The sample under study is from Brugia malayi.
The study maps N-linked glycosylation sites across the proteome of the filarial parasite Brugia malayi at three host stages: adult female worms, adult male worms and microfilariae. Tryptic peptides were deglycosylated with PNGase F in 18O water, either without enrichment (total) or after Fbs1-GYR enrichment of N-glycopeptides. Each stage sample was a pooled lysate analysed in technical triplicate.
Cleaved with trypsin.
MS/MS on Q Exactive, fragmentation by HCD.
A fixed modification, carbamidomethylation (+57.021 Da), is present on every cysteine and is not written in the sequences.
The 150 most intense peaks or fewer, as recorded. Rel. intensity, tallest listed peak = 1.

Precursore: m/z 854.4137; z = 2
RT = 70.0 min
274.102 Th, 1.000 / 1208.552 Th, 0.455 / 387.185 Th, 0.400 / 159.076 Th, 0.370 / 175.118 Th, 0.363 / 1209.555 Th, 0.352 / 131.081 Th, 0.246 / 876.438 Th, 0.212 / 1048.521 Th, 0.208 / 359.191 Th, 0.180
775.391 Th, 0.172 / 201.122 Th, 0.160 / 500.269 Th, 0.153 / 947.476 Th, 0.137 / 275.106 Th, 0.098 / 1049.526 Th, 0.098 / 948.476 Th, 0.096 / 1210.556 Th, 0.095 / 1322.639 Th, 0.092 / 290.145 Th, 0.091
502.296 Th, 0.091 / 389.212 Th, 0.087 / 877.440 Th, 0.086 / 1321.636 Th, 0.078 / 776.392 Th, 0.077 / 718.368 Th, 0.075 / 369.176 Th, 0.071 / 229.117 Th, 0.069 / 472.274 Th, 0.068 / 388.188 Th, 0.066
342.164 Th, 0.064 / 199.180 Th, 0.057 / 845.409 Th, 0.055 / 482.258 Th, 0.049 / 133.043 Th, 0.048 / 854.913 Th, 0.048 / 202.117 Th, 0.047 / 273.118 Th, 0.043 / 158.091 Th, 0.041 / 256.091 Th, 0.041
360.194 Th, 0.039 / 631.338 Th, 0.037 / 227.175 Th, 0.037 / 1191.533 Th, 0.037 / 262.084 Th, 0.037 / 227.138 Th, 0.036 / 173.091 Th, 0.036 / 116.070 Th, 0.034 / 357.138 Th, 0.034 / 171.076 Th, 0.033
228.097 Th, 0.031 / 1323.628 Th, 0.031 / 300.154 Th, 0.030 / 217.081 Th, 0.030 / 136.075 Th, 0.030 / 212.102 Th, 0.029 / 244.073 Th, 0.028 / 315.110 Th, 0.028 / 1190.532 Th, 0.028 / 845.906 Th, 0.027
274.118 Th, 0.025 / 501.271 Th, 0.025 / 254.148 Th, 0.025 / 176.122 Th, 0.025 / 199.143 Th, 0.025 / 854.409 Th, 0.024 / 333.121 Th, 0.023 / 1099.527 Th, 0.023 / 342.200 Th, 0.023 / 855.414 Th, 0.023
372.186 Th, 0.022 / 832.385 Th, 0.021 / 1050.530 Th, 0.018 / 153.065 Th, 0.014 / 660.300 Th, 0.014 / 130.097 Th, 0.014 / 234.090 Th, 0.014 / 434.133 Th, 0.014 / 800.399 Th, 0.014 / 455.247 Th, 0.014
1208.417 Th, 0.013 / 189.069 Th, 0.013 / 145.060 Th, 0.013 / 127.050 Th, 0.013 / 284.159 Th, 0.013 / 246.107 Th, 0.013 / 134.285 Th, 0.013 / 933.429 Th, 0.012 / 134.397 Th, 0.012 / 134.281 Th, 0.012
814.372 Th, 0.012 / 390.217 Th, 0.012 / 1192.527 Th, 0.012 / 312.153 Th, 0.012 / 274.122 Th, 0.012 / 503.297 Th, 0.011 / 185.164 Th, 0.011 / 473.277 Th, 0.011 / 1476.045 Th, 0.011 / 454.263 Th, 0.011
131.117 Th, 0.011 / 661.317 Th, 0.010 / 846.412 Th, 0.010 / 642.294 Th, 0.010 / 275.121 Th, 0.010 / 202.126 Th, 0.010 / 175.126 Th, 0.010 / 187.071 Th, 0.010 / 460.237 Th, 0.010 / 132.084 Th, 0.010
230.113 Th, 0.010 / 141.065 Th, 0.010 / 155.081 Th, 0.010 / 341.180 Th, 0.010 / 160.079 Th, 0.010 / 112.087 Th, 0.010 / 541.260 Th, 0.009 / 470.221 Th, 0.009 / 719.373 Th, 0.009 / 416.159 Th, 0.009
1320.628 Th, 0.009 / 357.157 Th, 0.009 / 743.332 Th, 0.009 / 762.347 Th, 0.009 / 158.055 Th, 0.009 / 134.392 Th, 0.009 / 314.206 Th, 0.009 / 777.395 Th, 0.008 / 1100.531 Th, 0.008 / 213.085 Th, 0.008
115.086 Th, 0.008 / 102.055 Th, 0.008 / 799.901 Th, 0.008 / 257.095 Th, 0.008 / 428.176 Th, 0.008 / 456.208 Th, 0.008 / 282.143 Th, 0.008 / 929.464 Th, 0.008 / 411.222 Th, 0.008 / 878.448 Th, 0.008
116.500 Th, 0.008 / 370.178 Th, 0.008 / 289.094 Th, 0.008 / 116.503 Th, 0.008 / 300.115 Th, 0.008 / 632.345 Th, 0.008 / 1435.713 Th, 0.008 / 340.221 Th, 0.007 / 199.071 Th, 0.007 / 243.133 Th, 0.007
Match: SADLICTATGSEIVDR (almost certain)
PTMs: only the fixed ones
Chemical formula: C69H118N20O28S
Bonds covered: 14 of 15
Residues the ladder does not order: S1-A2
Annotation: 102.055 imm E, 112.087 imm R-NH3, 127.050 internal GS-H2O, 131.081 a(2)+, 132.084 a(2)+ M+1, 133.043 imm C(cam), 141.065 b(2)-H2O+, 145.060 internal GS, 155.081 internal TA-H2O, 158.091 y(1)-NH3+, 159.076 b(2)+, 160.079 b(2)+ M+1, 173.091 internal TA, 175.118 y(1)+, 176.122 y(1)+ M+1, 187.071 internal AD, 199.071 internal SE-H2O, 199.180 internal LI-CO, 201.122 internal DL-CO, 202.126 internal DL-CO M+1, 212.102 internal ATG-H2O, 217.081 internal SE, 227.175 internal LI, 229.117 internal DL, 230.113 internal ATG, 234.090 internal CT-CO, 243.133 internal EI, 244.073 internal CT-H2O, 246.107 a(3)+, 256.091 b(3)-H2O+, 257.095 b(3)-H2O+ M+1, 262.084 internal CT, 273.118 y(2)-NH3+, 274.102 b(3)+, 274.122 internal IC, 275.106 b(3)+ M+1, 290.145 y(2)+, 300.154 internal ADL, 315.110 internal CTA-H2O, 333.121 internal CTA, 342.200 internal DLI, 359.191 a(4)+, 360.194 a(4)+ M+1, 369.176 b(4)-H2O+, 370.178 b(4)-H2O+ M+1, 372.186 y(3)-NH3+, 387.185 b(4)+, 388.188 b(4)+ M+1, 389.212 y(3)+, 390.217 y(3)+ M+1, 472.274 a(5)+, 473.277 a(5)+ M+1, 482.258 b(5)-H2O+, 500.269 b(5)+, 501.271 b(5)+ M+1, 502.296 y(4)+, 503.297 y(4)+ M+1, 631.338 y(5)+, 632.345 y(5)+ M+1, 642.294 b(6)-H2O+, 660.300 b(6)+, 661.317 y(12)++, 718.368 y(6)+, 719.373 y(6)+ M+1, 743.332 b(7)-H2O+, 775.391 y(7)+, 776.392 y(7)+ M+1, 777.395 y(7)+ M+2, 814.372 b(8)-H2O+, 832.385 b(8)+, 845.409 parent-H2O++, 845.906 parent-H2O++ M+1, 846.412 parent-H2O++ M+2, 854.409 parent++, 854.913 parent++ M+1, 855.414 parent++ M+2, 876.438 y(8)+, 877.440 y(8)+ M+1, 878.448 y(8)+ M+2, 929.464 y(9)-H2O+, 933.429 b(9)+, 947.476 y(9)+, 948.476 y(9)+ M+1, 1048.521 y(10)+, 1049.526 y(10)+ M+1, 1050.530 y(10)+ M+2, 1190.532 y(11)-H2O+, 1191.533 y(11)-NH3+, 1192.527 y(11)-NH3+ M+1, 1208.552 y(11)+, 1209.555 y(11)+ M+1, 1210.556 y(11)+ M+2, 1321.636 y(12)+, 1322.639 y(12)+ M+1